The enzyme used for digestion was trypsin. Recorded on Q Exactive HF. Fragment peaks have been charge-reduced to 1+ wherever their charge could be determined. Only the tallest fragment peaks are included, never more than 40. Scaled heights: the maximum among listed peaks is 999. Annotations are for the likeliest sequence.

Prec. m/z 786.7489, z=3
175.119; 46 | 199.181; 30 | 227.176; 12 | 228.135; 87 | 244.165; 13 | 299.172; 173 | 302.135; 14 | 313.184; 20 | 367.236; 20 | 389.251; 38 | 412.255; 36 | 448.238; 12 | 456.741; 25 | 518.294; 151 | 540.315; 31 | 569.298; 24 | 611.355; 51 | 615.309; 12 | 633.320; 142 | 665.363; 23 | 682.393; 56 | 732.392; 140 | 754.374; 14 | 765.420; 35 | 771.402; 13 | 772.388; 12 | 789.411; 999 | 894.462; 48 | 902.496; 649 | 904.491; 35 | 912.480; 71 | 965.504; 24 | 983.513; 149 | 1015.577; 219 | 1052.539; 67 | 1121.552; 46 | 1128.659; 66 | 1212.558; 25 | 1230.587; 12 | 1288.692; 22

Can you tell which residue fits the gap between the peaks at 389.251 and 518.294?
The residue mass of glutamate (E) is 129.043, which matches the gap of 129.043.

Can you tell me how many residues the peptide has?
The peptide has 22 residues.

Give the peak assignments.
y7	789.411
y8	902.496
y9	1015.577
b3	299.172
y4	518.294
b10	983.513
y5	633.320
y6	732.392
b2	228.135
b9	912.480
b11-H2O	1052.539
y10	1128.659
b7	682.393
b6	611.355
b9-H2O	894.462
y1	175.119
y3	389.251
b4	412.255
b8-H2O	765.420
b5	540.315
internal-LI-CO	199.181
b12-H2O	1212.558
b10-H2O	965.504
b7-NH3	665.363
y11	1288.692
internal-ATE	302.135
y7-H2O	771.402
y5-H2O	615.309
y7-NH3	772.388
b12	1230.587
internal-LI	227.176

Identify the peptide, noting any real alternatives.
- INAIQAATEASC(+57.02)LILGVDETIR | very high

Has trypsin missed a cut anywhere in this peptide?
No missed cleavages.